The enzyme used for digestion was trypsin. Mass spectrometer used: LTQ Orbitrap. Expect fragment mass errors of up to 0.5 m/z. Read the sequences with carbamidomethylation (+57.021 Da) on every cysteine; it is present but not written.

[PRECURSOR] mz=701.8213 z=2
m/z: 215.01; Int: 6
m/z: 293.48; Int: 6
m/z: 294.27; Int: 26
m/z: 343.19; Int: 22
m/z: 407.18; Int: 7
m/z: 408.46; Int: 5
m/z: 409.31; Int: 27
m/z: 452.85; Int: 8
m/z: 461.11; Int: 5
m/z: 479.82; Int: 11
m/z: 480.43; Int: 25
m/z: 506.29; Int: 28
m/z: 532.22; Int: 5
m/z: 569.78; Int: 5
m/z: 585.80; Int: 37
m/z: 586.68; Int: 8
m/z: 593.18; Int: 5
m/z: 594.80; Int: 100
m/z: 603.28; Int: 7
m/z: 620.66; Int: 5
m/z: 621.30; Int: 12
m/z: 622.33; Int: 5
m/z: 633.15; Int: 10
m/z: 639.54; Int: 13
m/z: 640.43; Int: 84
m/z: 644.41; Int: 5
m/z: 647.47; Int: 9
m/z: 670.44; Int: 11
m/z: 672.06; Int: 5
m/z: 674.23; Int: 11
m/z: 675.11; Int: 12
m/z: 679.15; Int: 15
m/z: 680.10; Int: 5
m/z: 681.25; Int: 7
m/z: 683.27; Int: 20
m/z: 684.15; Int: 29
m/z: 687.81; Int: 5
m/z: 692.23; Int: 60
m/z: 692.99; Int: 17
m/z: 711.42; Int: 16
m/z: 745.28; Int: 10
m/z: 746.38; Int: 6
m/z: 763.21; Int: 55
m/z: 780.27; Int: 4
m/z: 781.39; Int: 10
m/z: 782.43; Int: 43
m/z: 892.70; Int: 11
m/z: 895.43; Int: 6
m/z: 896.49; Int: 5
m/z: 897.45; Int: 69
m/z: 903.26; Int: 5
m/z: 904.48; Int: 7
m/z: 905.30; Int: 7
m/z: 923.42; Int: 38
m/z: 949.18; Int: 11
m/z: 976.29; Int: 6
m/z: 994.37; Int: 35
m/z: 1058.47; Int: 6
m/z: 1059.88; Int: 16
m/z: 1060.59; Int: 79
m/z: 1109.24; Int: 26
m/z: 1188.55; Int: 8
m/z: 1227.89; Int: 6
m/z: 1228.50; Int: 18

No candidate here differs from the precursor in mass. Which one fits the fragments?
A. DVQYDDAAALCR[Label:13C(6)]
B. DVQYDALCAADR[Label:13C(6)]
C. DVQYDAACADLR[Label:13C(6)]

Option C, DVQYDAACADLR[Label:13C(6)]. Ion matches (b and y): 11 for A, 12 for B and 20 for C.

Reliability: 0.99
Assigned peaks: b2 at 215.01, y2 at 294.27, b3 at 343.19, y3 at 409.31, y4 at 480.43, b4 at 506.29, y10-H2O²⁺ at 585.80, y10²⁺ at 594.80, b5-H2O at 603.28, b5 at 621.30, y5 at 640.43, y11²⁺ at 644.41, b6-H2O at 674.23, y6 at 711.42, b7-H2O at 745.28, y7 at 782.43, a8 at 895.43, y8 at 897.45, b8-H2O at 905.30, b8 at 923.42, b9 at 994.37, y9 at 1060.59, y10 at 1188.55